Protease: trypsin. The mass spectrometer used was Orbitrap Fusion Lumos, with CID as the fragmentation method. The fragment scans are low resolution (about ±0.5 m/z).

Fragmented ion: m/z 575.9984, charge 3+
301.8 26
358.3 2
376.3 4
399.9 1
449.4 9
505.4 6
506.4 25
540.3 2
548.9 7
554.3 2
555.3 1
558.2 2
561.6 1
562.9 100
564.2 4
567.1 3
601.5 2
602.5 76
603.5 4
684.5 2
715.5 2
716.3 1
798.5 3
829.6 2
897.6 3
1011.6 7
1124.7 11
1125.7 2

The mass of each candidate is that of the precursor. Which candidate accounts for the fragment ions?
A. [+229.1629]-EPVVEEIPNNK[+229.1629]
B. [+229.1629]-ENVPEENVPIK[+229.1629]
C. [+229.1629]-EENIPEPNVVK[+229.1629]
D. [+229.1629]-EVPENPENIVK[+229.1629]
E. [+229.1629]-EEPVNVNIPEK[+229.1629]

E - [+229.1629]-EEPVNVNIPEK[+229.1629]. A count of matched b and y ions gives 3 for A, 4 for B, 8 for C, 4 for D and 12 for E.

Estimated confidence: almost certain, 99%
Assigned peaks: y1 (376.3); y2 (505.4); y3 (602.5); y3++ (301.8); y4 (715.5); y5 (829.6); b4 (684.5); b5 (798.5); b6 (897.6); b6++ (449.4); b7 (1011.6); b7++ (506.4); b8 (1124.7); b8++ (562.9); y3 M+1 (603.5); b8 M+1 (1125.7)